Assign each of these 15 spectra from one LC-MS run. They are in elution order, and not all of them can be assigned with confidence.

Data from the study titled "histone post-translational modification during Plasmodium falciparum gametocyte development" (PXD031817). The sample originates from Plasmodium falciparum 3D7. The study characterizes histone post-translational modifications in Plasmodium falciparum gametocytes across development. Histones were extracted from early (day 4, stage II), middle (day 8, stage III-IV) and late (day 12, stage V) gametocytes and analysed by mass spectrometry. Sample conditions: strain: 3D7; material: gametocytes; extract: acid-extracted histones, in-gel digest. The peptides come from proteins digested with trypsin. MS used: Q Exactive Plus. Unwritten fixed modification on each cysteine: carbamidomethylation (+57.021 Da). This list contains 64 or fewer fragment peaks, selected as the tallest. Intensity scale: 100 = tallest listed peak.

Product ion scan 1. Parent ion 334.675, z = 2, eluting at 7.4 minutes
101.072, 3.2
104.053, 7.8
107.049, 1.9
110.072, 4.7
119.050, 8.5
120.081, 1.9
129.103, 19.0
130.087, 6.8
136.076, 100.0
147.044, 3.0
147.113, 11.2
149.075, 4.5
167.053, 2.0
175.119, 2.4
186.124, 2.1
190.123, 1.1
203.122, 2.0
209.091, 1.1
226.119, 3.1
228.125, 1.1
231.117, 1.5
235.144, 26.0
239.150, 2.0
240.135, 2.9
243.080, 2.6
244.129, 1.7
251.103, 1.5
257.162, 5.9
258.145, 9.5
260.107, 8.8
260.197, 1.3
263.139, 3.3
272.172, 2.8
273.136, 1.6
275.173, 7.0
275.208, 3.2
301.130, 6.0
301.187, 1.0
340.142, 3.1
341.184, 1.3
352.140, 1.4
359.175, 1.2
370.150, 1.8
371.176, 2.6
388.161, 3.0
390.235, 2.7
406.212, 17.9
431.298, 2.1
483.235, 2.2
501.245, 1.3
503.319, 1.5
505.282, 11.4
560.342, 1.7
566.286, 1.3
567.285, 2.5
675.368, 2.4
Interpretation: unassigned

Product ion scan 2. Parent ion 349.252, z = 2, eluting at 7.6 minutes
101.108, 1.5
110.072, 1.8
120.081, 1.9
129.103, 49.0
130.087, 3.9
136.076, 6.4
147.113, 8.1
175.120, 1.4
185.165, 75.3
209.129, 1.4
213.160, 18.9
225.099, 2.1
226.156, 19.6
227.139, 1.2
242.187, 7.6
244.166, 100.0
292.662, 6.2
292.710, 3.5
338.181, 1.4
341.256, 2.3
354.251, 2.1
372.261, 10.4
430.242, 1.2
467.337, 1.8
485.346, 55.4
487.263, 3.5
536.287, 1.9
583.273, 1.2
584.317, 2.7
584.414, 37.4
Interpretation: unidentified

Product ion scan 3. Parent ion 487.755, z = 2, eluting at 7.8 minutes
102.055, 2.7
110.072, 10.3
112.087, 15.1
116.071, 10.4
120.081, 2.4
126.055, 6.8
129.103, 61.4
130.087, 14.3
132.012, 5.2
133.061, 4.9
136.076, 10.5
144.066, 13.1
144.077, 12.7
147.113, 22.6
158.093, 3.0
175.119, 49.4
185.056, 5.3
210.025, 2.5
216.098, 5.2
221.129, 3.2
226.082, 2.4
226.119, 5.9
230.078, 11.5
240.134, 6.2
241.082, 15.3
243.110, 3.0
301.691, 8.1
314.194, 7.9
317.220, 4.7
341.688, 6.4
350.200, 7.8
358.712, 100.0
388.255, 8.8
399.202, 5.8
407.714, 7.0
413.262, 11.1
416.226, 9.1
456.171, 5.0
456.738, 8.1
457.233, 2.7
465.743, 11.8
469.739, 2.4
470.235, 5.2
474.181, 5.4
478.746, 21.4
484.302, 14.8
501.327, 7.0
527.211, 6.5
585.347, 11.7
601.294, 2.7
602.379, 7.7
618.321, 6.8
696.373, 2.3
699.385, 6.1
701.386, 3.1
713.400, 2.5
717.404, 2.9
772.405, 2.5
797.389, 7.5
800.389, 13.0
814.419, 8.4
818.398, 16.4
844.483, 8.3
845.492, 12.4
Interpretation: [+42.0106]-TDNTAVRR
ID confidence: 90%
Modifications: acetylation on the N-terminus; Intensity explained: 56%; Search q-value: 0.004; Source protein: Centrin-2 (PF3D7_1446600, Q8IL07)
Annotated peaks:
175.119,y_1
501.327,y_4
602.379,y_5
301.691,y_5++
358.712,y_6++
416.226,y_7++
144.066,b_1
474.181,b_4
800.389,b_7
158.093,y_1-NH3
314.194,y_2-NH3
413.262,y_3-NH3
484.302,y_4-NH3
585.347,y_5-NH3
699.385,y_6-NH3
350.200,y_6-NH3++
814.419,y_7-NH3
407.714,y_7-NH3++
241.082,b_2-H2O
456.171,b_4-H2O
527.211,b_5-H2O
116.071,a_1
478.746,precursor-H2O++
216.098,internal NT
230.078,internal DN
112.087,immonium R-NH3

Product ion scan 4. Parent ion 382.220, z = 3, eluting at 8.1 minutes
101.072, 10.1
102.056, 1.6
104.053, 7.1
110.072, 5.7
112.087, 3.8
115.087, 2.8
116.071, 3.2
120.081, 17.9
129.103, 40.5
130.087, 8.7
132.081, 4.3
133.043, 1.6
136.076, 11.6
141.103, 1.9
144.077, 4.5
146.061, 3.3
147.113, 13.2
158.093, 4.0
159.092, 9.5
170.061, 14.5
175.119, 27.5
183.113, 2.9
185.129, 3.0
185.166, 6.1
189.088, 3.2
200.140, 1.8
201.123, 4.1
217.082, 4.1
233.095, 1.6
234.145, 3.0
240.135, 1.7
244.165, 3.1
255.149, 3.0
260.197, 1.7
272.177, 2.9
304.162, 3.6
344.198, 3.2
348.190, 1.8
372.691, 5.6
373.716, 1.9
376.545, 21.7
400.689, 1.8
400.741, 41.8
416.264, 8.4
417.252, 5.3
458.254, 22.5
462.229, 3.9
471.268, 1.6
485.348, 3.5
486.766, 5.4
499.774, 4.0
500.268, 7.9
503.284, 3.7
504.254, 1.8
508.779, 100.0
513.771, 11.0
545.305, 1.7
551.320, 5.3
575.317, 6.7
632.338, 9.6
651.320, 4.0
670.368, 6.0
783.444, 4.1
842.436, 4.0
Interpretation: KTDLNRLER
ID confidence: 95%
Modifications: none; Intensity explained: 44%; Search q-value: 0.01; Source protein: T-complex protein 1 subunit gamma (PF3D7_1229500, Q8I5C4)
Annotated peaks:
175.119,y_1
304.162,y_2
344.198,y_5++
400.741,y_6++
508.779,y_8++
158.093,y_1-NH3
670.368,y_5-NH3
783.444,y_6-NH3
499.774,y_8-H2O++
500.268,y_8-NH3++
376.545,precursor-NH3+++
189.088,internal TD-CO
217.082,internal TD
102.056,immonium E
112.087,immonium R-NH3

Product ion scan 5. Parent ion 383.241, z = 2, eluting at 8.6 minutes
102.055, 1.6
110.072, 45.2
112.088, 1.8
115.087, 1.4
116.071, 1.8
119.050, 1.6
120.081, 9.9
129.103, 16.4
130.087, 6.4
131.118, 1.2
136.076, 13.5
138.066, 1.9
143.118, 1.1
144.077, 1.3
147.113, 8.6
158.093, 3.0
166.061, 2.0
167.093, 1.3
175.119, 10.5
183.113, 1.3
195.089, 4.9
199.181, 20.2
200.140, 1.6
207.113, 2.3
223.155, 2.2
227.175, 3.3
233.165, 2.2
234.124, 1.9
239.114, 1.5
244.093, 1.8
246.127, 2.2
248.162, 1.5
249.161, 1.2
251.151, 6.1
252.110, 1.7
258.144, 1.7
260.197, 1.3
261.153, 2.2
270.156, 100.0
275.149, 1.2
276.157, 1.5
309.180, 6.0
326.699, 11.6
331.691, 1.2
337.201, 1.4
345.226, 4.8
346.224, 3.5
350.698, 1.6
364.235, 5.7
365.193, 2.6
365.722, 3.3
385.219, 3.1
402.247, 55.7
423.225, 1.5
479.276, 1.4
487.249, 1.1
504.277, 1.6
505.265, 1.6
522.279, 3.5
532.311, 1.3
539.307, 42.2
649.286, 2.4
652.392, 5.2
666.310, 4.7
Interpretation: LLHGGIR
ID confidence: 75%
Also possible: other (confidence 25%)
Annotated peaks:
175.119,y_1
345.226,y_3
402.247,y_4
539.307,y_5
270.156,y_5++
652.392,y_6
326.699,y_6++
227.175,b_2
364.235,b_3
158.093,y_1-NH3
385.219,y_4-NH3
522.279,y_5-NH3
346.224,b_3-H2O
199.181,a_2
167.093,internal HG-CO
195.089,internal HG
223.155,internal LH-CO
251.151,internal LH
252.110,internal HGG
365.193,internal LHGG
110.072,immonium H
112.088,immonium R-NH3

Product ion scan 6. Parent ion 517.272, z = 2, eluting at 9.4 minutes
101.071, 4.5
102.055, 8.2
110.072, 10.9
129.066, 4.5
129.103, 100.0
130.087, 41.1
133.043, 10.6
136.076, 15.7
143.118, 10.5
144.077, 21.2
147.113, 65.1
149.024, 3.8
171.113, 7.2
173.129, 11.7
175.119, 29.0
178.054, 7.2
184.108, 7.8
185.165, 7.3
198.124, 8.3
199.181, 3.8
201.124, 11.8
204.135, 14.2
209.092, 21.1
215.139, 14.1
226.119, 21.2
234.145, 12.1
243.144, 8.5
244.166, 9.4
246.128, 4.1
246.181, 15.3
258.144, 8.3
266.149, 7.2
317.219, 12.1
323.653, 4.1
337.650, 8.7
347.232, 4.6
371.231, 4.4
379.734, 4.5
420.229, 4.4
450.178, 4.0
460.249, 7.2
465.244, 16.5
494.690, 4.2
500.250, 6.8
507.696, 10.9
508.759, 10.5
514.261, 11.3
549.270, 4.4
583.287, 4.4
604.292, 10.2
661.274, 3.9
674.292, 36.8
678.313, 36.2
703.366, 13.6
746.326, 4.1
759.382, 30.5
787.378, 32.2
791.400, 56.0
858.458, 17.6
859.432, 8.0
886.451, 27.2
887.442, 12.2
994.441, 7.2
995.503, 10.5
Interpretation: NKIEECLK
ID confidence: 95%
Modifications: only the fixed ones; Intensity explained: 42%; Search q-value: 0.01; Source protein: Chaperone binding protein, putative (PF3D7_1334200, A0A5K1K963)
Annotated peaks:
147.113,y_1
420.229,y_3
549.270,y_4
678.313,y_5
791.400,y_6
460.249,y_7++
243.144,b_2
887.442,b_7
129.103,y_1-H2O
130.087,y_1-NH3
226.119,b_2-NH3
859.432,a_7
508.759,precursor-NH3++
371.231,internal KIE
102.055,immonium E
133.043,immonium C(cam)

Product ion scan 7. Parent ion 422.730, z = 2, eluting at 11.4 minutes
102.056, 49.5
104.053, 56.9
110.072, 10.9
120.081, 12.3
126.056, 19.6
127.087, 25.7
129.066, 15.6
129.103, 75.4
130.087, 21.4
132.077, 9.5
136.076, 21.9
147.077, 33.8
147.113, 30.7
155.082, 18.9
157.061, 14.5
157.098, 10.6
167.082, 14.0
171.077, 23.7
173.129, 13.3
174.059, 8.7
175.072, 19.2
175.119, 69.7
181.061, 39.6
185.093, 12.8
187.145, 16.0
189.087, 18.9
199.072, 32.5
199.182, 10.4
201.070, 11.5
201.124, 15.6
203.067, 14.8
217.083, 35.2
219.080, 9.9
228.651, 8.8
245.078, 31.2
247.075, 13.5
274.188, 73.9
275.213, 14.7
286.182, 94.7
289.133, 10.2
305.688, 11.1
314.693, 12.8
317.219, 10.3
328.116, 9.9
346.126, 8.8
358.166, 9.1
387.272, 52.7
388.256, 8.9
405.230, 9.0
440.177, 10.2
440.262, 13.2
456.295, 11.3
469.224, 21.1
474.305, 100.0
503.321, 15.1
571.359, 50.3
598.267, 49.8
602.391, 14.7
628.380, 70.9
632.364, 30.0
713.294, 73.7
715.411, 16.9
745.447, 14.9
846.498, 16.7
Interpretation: TDEPKVR
ID confidence: 45%
Also possible: other (confidence 55%)
Annotated peaks:
175.119,y_1
274.188,y_2
628.380,y_5
314.693,y_5++
217.083,b_2
346.126,b_3
305.688,y_5-H2O++
199.072,b_2-H2O
328.116,b_3-H2O
189.087,a_2
102.056,immonium E

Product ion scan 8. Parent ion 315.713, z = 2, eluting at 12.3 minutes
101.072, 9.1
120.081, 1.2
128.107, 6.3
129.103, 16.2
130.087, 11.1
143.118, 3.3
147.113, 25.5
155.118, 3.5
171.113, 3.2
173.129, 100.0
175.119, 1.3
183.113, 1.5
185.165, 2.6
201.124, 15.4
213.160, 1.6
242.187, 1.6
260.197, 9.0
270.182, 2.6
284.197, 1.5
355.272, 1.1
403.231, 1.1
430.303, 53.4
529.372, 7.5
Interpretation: no peptide assigned

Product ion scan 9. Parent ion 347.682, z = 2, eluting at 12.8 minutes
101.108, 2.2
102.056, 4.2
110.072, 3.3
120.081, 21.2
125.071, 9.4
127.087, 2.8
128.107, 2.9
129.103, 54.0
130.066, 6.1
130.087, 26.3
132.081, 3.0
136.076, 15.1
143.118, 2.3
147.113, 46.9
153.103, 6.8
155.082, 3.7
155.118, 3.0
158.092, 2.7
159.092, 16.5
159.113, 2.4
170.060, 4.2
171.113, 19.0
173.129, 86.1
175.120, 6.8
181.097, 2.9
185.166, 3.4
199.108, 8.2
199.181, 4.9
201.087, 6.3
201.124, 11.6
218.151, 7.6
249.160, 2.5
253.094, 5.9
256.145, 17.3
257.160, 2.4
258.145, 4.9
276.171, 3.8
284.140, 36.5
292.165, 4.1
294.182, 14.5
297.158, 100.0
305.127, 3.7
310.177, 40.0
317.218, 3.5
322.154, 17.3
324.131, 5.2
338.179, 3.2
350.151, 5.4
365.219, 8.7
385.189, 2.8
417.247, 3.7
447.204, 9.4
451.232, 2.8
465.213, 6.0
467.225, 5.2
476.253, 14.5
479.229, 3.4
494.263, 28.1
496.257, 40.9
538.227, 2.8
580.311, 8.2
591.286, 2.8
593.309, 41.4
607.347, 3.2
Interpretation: unknown

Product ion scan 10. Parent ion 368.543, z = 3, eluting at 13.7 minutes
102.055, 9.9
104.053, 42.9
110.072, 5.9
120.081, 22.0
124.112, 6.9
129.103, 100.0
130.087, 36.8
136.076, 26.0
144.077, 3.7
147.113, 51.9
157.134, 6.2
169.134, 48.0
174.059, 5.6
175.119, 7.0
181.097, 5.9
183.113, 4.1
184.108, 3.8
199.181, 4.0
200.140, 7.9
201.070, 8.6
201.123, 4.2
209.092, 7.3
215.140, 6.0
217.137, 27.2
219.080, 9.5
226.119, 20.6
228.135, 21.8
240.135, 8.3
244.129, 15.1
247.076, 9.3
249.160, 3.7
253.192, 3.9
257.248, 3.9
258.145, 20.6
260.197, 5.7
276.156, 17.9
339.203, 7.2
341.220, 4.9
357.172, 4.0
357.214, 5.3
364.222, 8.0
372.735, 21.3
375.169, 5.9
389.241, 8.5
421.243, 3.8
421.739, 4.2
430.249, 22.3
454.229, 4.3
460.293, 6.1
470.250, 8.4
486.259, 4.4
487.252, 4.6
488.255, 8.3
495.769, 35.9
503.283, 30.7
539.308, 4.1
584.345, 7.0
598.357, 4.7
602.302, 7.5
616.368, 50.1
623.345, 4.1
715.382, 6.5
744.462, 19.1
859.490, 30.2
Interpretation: IMDKINIEK
ID confidence: 99%
Modifications: none; Intensity explained: 70%; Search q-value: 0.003; Source protein: Uncharacterized protein (PF3D7_0825900, Q8IB92)
Annotated peaks:
147.113,y_1
276.156,y_2
389.241,y_3
503.283,y_4
616.368,y_5
744.462,y_6
372.735,y_6++
859.490,y_7
430.249,y_7++
495.769,y_8++
488.255,b_4
715.382,b_6
129.103,y_1-H2O
130.087,y_1-NH3
258.145,y_2-H2O
486.259,y_4-NH3
598.357,y_5-H2O
364.222,y_6-NH3++
421.243,y_7-H2O++
421.739,y_7-NH3++
487.252,y_8-NH3++
217.137,a_2
200.140,internal IN-CO
219.080,internal MD-CO
228.135,internal IN
244.129,internal DK
247.076,internal MD
341.220,internal INI
357.214,internal DKI
375.169,internal MDK
102.055,immonium E
104.053,immonium M

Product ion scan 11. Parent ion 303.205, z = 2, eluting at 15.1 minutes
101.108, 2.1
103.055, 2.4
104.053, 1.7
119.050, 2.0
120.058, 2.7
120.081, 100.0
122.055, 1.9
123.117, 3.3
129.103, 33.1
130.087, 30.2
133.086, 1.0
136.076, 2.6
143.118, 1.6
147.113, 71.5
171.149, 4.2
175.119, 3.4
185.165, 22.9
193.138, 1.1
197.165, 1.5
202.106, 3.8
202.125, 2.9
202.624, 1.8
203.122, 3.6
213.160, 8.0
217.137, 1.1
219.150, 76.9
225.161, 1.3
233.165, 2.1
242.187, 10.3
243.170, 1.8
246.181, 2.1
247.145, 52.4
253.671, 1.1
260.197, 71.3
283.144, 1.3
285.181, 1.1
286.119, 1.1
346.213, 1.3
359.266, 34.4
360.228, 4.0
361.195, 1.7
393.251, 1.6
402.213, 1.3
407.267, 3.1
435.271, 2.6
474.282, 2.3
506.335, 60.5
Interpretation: no peptide assigned

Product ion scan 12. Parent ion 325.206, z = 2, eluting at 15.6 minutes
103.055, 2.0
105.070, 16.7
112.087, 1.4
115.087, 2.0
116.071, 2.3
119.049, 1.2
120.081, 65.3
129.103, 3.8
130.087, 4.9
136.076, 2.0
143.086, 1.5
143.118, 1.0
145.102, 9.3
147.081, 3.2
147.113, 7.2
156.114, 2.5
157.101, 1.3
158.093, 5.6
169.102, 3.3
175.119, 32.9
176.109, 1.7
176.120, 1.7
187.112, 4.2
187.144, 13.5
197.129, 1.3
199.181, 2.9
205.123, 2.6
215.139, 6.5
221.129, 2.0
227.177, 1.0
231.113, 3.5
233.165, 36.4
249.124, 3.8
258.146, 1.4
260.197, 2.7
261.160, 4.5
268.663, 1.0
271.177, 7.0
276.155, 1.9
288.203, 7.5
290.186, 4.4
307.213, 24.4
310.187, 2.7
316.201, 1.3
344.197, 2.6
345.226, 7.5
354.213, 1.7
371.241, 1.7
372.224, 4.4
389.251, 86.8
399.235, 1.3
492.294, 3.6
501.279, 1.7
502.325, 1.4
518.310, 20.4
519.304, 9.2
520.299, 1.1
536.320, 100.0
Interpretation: no peptide assigned

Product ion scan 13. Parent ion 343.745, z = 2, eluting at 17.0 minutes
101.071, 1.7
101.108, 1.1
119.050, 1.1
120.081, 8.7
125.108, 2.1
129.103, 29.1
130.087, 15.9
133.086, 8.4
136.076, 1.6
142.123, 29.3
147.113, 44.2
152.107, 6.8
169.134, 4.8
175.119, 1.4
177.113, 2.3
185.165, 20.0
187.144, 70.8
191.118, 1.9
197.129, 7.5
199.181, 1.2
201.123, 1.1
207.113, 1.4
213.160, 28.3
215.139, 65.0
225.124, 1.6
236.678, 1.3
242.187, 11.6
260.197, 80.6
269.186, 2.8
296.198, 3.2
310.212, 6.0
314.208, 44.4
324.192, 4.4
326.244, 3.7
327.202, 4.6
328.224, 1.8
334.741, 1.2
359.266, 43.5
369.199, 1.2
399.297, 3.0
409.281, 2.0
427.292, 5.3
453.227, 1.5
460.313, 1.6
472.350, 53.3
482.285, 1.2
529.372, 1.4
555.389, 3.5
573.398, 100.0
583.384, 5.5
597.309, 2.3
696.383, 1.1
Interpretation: unassigned

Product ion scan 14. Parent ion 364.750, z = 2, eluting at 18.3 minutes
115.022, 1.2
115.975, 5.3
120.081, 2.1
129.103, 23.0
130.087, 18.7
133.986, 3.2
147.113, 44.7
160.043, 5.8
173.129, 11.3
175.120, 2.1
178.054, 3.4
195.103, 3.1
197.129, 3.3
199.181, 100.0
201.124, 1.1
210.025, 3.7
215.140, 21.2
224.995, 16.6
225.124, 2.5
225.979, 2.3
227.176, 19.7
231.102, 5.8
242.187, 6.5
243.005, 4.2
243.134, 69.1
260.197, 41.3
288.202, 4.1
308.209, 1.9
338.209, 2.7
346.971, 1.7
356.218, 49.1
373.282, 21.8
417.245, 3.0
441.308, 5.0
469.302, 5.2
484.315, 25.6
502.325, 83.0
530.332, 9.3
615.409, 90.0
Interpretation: not identified

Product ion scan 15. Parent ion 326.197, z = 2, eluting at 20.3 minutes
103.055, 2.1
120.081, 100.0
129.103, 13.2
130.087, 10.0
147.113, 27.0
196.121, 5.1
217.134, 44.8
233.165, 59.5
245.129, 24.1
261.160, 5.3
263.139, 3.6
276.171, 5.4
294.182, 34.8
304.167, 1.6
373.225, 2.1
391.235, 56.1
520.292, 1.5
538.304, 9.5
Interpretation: not identified